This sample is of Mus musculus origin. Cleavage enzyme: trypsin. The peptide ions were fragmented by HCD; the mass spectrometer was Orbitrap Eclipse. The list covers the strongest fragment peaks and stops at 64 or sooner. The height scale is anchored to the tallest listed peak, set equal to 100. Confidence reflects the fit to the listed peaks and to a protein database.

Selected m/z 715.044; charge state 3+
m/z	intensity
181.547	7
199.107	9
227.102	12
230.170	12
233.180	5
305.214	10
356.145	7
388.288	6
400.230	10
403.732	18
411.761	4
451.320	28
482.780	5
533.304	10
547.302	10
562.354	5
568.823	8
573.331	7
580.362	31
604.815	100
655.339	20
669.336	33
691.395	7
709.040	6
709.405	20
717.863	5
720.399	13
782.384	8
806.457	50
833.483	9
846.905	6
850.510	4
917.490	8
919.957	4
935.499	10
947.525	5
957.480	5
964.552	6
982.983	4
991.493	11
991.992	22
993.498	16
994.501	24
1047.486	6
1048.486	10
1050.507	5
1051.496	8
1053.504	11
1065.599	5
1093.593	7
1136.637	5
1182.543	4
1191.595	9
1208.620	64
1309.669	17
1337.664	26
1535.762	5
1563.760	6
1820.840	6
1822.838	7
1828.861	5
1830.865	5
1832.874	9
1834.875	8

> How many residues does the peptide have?
Residue count: 12.

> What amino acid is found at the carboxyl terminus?
Lysine, symbol K.

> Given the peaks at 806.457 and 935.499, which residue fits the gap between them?
Difference 129.042, in line with glutamate (E) (residue mass 129.043).

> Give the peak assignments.
mz,ion
199.11,internal EP-CO
227.10,internal EP
305.21,intact tag
356.15,internal EPE
403.73,y4^2
451.32,y1
482.78,b5^2
547.30,b6^2
562.35,y2-H2O
573.33,b2-NH3
580.36,y2
604.82,b7^2
669.34,b8^2
691.40,y3-H2O
709.04,parent-H2O^3
709.41,y3
717.86,b9^2
720.40,b3-NH3
782.38,b10^2
806.46,y4
833.48,b4-NH3
846.91,b11^2
850.51,b4
917.49,y5-H2O
935.50,y5
947.53,b5-NH3
964.55,b5
1065.60,a6
1093.59,b6
1191.60,b7-NH3
1208.62,b7
1309.67,a8
1337.66,b8
1535.76,y10-H2O
1563.76,b10

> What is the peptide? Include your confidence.
[TMTpro]-REFLNEDEPEEK[TMTpro]
Probability correct: 0.99
Other possibilities: none

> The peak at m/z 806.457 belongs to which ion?
The peak at m/z 806.457 is the ion y4, which here means the last 4 residues (PEEK), charge 1+.